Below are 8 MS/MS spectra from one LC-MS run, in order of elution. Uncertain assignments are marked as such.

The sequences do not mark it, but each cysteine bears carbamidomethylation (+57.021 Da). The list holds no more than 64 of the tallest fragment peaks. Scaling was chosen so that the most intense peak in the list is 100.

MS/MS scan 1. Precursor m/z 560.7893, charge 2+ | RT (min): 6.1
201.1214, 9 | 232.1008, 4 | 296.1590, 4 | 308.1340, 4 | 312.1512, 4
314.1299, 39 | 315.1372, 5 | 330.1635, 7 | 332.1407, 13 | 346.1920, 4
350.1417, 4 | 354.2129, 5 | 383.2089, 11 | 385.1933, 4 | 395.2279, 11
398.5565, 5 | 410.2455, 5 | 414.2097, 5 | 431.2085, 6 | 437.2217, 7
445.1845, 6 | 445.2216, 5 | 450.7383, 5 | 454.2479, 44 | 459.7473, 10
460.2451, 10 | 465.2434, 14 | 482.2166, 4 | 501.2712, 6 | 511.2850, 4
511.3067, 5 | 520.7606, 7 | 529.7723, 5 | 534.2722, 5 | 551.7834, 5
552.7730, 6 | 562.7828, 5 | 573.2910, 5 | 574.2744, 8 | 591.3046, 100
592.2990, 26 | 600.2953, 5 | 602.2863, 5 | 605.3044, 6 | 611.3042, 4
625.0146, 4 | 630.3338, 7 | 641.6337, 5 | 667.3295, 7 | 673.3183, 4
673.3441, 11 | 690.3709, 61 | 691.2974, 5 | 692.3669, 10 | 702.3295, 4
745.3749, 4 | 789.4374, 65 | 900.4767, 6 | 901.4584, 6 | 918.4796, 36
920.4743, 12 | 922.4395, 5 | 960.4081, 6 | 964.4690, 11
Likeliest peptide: TTEVVHAHAR
How sure: 99%
Also possible: nothing close
Cleavages seen: 6 of 9
Precursor neutral mass: 1119.564 Da
Marked peaks: 383.21: y3; 454.25: y4; 591.30: y5; 296.16: y5²⁺; 690.37: y6; 789.44: y7; 395.23: y7²⁺; 918.48: y8; 459.75: y8²⁺; 332.14: b3; 431.21: b4; 667.33: b6; 437.22: y4-NH3; 574.27: y5-NH3; 673.34: y6-NH3; 900.48: y8-H2O; 901.46: y8-NH3; 450.74: y8-H2O²⁺; 314.13: b3-H2O; 551.78: precursor-H2O²⁺; 312.15: internal-TEV-H2O; 330.16: internal-TEV; 465.24: internal-EVVH; 460.25: y8²⁺+i

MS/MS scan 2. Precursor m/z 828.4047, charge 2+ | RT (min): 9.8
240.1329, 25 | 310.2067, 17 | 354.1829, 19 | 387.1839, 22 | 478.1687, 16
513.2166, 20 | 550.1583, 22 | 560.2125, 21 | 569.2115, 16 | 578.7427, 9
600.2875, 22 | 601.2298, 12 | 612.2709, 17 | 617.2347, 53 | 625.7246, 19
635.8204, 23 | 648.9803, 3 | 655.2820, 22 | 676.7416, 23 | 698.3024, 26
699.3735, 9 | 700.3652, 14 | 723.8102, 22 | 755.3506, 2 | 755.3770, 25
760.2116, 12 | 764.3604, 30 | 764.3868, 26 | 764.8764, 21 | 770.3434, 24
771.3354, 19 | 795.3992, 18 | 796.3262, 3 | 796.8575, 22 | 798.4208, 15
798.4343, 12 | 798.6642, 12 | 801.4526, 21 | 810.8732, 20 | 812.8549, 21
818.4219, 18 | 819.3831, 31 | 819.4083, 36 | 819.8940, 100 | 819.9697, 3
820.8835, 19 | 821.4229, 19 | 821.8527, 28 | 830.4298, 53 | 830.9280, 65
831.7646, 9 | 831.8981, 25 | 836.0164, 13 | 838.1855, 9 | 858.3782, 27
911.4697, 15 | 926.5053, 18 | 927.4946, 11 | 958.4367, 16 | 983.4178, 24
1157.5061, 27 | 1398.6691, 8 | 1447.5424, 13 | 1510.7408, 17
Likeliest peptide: EKEN[Deamidated]DLQVTSLNHK
How sure: 95%
Also possible: nothing close
Cleavages seen: 7 of 13
Precursor neutral mass: 1654.795 Da
Marked peaks: 699.37: y6; 798.43: y7; 926.51: y8; 1398.67: y12; 387.18: b3; 617.23: b5; 858.38: b7; 755.35: b13²⁺; 755.38: y13-NH3²⁺; 240.13: b2-H2O; 819.41: precursor-H2O²⁺; 819.89: precursor-NH3²⁺

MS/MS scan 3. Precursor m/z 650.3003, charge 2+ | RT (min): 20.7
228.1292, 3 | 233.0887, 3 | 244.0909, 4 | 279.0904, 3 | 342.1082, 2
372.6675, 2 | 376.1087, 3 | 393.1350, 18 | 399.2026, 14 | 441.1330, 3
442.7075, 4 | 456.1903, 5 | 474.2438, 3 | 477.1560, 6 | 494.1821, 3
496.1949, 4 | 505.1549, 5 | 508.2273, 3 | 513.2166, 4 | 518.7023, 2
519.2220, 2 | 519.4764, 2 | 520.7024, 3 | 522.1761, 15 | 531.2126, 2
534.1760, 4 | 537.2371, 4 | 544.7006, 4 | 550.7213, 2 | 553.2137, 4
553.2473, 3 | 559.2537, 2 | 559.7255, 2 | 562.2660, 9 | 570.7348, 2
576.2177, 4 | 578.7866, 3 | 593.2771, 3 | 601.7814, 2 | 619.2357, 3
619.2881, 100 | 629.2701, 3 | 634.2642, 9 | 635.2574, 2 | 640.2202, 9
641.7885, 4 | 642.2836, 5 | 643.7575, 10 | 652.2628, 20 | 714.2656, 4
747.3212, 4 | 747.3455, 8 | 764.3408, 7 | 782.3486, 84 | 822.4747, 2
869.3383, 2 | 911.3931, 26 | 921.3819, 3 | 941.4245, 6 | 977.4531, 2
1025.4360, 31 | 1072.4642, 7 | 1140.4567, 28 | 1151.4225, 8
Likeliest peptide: NLMGHLCGNQR
How sure: 90%
Also possible: nothing close
Cleavages seen: 6 of 10
Precursor neutral mass: 1298.586 Da
Marked peaks: 634.26: y5; 747.35: y6; 442.71: y7²⁺; 941.42: y8; 1072.46: y9; 593.28: y10²⁺; 228.13: b2; 553.25: b5; 399.20: y3-H2O; 641.79: precursor-NH3²⁺

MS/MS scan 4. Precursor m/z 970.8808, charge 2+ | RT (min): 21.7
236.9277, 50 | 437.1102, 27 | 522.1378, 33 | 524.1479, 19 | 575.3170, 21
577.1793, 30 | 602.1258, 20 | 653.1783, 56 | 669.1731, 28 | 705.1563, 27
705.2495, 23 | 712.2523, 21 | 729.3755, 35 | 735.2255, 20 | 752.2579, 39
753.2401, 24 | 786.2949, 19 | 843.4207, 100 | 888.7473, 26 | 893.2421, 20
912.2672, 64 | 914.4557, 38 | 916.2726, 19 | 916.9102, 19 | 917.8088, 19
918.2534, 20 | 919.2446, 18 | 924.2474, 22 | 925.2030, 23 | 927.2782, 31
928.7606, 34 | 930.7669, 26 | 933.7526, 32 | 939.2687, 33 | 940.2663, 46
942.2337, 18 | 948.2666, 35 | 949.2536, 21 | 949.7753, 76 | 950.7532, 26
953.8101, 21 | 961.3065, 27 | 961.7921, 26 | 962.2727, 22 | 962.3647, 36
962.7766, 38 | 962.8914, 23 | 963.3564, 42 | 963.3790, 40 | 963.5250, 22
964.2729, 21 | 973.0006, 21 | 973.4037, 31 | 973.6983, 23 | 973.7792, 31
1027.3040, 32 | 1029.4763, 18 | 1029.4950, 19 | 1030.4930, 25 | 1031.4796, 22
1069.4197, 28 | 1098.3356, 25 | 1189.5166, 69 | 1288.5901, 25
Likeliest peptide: CCNSMVCN[Deamidated]AGGPTNLER
How sure: 80%
Also possible: nothing close
Precursor neutral mass: 1939.747 Da
Marked peaks: 729.38: y6; 843.42: y8; 914.46: y9; 1029.50: y10; 1189.52: y11; 1288.59: y12; 522.14: b4; 653.18: b5; 752.26: b6; 912.27: b7; 1027.30: b8; 1098.34: b9; 735.23: b6-NH3; 962.36: precursor-NH3²⁺

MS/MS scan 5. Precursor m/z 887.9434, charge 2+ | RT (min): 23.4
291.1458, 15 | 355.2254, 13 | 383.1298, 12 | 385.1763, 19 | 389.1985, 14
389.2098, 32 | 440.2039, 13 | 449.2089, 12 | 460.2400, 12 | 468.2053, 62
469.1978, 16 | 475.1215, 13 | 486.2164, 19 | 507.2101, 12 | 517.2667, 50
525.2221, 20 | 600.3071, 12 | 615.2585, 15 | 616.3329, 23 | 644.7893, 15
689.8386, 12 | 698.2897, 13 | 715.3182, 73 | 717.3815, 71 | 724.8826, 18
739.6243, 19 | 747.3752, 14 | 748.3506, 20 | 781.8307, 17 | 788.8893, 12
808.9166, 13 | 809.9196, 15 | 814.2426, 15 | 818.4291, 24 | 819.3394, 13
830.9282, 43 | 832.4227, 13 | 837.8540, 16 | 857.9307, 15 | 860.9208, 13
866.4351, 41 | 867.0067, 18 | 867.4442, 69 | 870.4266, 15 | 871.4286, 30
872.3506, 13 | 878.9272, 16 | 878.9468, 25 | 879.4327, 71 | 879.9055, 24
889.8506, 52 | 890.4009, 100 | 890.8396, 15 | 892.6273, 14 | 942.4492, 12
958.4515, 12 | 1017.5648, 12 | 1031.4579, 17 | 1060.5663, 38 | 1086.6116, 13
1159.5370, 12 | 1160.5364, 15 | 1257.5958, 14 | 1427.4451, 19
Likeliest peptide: DPATTGATK[Carbamyl]ATTVGAVDR
How sure: 40%
Also possible: nothing close
Precursor neutral mass: 1773.872 Da
Marked peaks: 389.21: y3; 460.24: y4; 517.27: y5; 616.33: y6; 717.38: y7; 818.43: y8; 1060.57: y10; 486.22: b5; 715.32: b8; 1159.54: b12; 468.21: b5-H2O; 525.22: b6-H2O; 878.95: precursor-H2O²⁺; 879.43: precursor-NH3²⁺; 1160.54: b12+i

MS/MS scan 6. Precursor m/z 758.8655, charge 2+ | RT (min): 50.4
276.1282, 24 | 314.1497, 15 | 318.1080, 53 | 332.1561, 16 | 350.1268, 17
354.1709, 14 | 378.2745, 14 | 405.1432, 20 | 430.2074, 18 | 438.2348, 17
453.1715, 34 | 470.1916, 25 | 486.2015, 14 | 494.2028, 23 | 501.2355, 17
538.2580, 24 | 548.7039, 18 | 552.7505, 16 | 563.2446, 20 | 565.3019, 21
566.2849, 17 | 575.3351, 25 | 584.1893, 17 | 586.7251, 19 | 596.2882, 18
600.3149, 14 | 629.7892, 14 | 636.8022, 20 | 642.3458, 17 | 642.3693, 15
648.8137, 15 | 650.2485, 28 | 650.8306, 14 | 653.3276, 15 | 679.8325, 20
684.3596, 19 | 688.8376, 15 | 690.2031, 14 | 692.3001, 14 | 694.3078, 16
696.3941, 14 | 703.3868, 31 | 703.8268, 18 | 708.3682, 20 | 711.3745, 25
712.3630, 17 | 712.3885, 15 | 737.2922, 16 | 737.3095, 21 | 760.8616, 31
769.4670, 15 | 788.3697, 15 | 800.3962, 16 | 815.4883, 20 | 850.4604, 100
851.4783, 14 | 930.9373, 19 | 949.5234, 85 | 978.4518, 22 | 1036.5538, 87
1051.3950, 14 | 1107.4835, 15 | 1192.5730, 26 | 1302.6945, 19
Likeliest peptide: MADYSVFQVEISK
How sure: 99%
Also possible: nothing close
Cleavages seen: 6 of 12
Precursor neutral mass: 1515.716 Da
Marked peaks: 575.34: y5; 703.39: y6; 850.46: y7; 949.52: y8; 1036.55: y9; 600.31: y10²⁺; 318.11: b3; 648.81: y11-H2O²⁺

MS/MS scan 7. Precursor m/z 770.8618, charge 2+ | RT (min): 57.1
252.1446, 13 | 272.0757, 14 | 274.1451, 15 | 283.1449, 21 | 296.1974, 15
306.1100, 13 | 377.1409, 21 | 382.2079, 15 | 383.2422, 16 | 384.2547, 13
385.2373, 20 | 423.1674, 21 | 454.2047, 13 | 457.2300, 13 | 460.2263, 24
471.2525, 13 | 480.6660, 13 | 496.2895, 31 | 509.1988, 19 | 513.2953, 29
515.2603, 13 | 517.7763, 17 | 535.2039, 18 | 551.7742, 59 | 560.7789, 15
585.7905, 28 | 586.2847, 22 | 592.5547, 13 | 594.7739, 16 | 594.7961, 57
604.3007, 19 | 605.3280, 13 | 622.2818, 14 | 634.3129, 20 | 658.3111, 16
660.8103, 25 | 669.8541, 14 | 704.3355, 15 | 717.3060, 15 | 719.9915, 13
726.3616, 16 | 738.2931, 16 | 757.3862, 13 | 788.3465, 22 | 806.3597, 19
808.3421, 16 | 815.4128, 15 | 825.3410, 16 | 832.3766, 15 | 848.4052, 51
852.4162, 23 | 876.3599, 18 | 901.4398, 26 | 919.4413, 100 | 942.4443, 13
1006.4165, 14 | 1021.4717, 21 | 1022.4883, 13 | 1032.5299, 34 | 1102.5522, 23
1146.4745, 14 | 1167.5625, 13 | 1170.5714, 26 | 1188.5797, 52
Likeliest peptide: VTIAQGYDALSSMAN
How sure: 85%
Also possible: nothing close
Cleavages seen: 6 of 14
Precursor neutral mass: 1539.709 Da
Marked peaks: 509.20: y5; 622.28: y6; 808.34: y8; 385.24: b4; 513.30: b5; 848.41: b8; 919.44: b9; 1032.53: b10; 296.20: b3-H2O; 901.44: b9-H2O; 1102.55: b11-NH3; 1188.58: b12-H2O; 306.11: internal-SSM

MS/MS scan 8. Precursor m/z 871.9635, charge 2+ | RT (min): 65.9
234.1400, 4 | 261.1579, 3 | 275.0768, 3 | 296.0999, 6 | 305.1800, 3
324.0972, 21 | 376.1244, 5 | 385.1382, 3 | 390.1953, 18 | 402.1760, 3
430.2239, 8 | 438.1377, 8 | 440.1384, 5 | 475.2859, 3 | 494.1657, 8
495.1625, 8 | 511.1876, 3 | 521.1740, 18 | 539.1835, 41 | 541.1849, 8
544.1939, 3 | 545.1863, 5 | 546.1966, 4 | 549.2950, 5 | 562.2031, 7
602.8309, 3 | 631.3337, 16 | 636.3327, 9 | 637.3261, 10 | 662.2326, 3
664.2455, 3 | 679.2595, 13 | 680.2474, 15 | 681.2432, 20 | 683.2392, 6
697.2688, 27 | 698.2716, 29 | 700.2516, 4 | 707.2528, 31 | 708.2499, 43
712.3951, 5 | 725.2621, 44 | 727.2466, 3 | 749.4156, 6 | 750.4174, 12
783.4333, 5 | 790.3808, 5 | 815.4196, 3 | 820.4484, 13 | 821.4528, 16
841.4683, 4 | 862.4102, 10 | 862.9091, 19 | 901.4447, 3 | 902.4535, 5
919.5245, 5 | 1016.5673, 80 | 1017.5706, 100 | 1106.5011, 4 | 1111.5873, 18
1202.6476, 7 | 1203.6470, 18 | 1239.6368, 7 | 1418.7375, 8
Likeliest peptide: IFEIQPISGVLDPGEK selected as M+1
How sure: 40%
Also possible: nothing close
Precursor neutral mass: 1741.912 Da (M+1 peak)
Marked peaks: 430.22: y4; 901.44: y9; 1111.59: y11; 1239.64: y12; 261.16: b2; 390.20: b3; 631.33: b5; 841.47: b7; 902.45: y9+i

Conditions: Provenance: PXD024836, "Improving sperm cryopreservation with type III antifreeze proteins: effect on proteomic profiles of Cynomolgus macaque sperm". The study asks how antifreeze protein III (AFP III) protects cynomolgus macaque sperm during cryopreservation. Sperm proteomes of three groups were compared: fresh sperm, sperm frozen-thawed without AFP III, and sperm frozen-thawed with 0.1 µg/ml AFP III. Conditions of this sample: organism: Macaca fascicularis; material: sperm. Protease: trypsin. The peptides were measured on timsTOF Pro.